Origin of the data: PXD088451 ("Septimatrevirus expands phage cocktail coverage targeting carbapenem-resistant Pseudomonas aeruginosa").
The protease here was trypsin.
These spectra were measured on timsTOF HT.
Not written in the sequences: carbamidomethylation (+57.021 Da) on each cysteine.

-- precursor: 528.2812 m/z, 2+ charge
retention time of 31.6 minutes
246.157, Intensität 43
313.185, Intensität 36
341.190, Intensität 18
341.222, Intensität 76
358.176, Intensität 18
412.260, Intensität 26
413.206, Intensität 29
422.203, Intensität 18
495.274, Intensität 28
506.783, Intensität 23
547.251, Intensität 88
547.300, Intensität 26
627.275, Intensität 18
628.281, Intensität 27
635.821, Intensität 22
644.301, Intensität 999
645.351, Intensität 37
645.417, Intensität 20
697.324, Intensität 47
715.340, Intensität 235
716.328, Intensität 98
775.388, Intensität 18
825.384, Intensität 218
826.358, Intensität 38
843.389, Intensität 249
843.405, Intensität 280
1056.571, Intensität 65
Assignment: VIQAPGDEAR
Confidence in the match: very strong, 99%
Modified residues: none; Monoisotopic mass: 1054.5407 Da; Backbone bonds with an ion: 5 of 9; Observed mass: 1054.548 Da; Order not shown by the fragments: V1-I2, G6-E8, A9-R10
Fragment ions: y2 at 246.16 | y5 at 547.25 | y6 at 644.30 | y7 at 715.34 | y7²⁺ at 358.18 | y8 at 843.39 | y8²⁺ at 422.20 | b3 at 341.22 | b4 at 412.26 | y6-NH3 at 627.28 | y7-H2O at 697.32 | y8-H2O at 825.38 | y8-H2O²⁺ at 413.21